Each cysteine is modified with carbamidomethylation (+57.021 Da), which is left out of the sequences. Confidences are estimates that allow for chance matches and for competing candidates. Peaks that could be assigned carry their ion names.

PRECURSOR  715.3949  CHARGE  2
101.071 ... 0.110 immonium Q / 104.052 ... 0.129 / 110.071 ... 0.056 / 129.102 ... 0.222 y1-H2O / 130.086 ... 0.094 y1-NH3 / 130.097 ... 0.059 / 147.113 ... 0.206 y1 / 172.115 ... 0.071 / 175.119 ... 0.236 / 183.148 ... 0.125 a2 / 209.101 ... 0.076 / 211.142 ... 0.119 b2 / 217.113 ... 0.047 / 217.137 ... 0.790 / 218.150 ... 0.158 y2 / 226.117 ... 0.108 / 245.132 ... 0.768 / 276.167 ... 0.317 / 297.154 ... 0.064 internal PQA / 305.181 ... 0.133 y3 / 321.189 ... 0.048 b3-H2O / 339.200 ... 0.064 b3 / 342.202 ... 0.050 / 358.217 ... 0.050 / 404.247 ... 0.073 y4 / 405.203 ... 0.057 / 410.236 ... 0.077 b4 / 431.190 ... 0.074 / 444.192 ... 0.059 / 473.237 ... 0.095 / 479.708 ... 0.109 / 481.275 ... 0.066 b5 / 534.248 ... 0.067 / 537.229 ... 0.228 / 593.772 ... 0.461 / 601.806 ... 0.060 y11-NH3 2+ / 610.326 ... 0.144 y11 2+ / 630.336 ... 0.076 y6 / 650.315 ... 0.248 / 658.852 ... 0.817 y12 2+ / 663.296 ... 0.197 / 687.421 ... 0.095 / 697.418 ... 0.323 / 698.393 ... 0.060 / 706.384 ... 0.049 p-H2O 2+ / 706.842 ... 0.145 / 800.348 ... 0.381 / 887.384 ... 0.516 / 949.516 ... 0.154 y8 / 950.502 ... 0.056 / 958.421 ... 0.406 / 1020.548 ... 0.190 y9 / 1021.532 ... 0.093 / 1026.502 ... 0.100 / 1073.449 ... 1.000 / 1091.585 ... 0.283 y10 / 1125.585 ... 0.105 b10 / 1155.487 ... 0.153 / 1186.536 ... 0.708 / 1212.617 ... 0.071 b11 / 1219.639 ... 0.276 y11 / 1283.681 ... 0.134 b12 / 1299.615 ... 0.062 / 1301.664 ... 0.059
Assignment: LPQAAYRPEVSAK
Chance of being right: 0.99
Formula: C64H104N18O19
Calculated monoisotopic mass: 1428.7725 Da
Mass error: +1.9 ppm
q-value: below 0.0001
Neutral mass: 1428.775 Da
Residues the ladder does not order: Y6-R7, P8-E9
Another precursor seems to contribute: MLIDASHEEETR [z=2] - 175.119 y1, 245.132 b2, 276.167 y2, 358.217 b3, 534.248 y4, 663.296 y5, 800.348 y6, 887.384 y7, 958.421 y8, 1073.449 y9, 1186.536 y10, 1299.615 y11

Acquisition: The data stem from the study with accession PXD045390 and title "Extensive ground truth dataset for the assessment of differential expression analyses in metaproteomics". Digestion: trypsin. The fragmentation method was HCD, and the measurements were made on Orbitrap Exploris 480.